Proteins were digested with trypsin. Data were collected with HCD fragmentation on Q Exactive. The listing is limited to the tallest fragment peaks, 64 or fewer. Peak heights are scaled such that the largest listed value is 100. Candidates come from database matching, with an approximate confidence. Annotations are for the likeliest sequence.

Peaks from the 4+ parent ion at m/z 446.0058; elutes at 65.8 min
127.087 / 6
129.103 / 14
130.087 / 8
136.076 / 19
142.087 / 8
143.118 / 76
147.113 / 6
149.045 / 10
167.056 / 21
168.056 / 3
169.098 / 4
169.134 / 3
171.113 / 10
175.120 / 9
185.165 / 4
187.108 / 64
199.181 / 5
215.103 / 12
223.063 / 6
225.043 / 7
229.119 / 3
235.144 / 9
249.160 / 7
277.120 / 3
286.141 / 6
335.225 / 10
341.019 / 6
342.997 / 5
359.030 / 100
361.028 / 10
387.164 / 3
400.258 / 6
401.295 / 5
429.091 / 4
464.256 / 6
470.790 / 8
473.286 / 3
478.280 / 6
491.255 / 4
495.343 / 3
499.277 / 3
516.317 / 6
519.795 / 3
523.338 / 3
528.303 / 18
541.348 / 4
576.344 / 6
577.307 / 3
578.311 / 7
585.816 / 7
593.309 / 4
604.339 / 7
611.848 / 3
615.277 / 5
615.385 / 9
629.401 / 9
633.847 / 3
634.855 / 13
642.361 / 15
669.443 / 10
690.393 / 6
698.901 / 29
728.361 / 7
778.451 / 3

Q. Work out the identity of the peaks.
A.
147.113  y1 +K
400.258  y4 +PGV
669.443  y6 +LR
335.225  y6(2+)
470.790  y8(2+) +RD
528.303  y9(2+) +D
585.816  y10(2+) +D
642.361  y11(2+) +L
698.901  y12(2+) +L
171.113  b2 +GI
286.141  b3 +D
129.103  y1-18
130.087  y1-17
519.795  y9-17(2+)
577.307  y10-17(2+)
633.847  y11-17(2+)
690.393  y12-17(2+)
143.118  a2
387.164  DDR internal

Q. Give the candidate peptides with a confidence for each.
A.
1. GIDVLLDDRDLRPGVK 99%